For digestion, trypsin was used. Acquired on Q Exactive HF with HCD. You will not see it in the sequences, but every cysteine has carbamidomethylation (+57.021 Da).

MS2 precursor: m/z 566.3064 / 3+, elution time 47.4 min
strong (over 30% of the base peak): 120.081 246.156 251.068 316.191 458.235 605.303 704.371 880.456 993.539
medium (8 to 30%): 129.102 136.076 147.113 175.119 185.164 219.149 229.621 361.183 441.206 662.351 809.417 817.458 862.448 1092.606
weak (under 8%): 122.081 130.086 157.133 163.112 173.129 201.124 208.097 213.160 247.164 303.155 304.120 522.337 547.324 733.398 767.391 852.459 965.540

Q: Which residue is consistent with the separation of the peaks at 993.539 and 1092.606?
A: Measured gap 99.067 versus residue mass 99.068: a match to valine (V).

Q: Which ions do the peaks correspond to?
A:
ion	m/z
y1 +R	175.12
y2 +A	246.16
y3 +D	361.18
y4 +P	458.24
y4++	229.62
y5 +F	605.30
y5++	303.16
y6 +V	704.37
y7 +I	817.46
b5	547.32
b6 +D	662.35
b7 +F	809.42
b8 +A	880.46
b9 +I	993.54
b10 +V	1092.61
y4-NH3	441.21
b8-H2O	862.45
a8	852.46
a9	965.54
int. IV-CO	185.16
int. IV	213.16
immonium F	120.08

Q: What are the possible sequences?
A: KGTIFDFAIVFPDAR
Match confidence: 99%

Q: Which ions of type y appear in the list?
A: y1, y2, y3, y4, y5, y6 and y7.

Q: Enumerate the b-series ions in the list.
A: b5, b6, b7, b8, b9 and b10.

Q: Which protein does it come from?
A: 18 kDa Sin3-associated polypeptide (pdam_00013330, A0A3M6UPB1, Pocillopora damicornis), residues 104 to 118.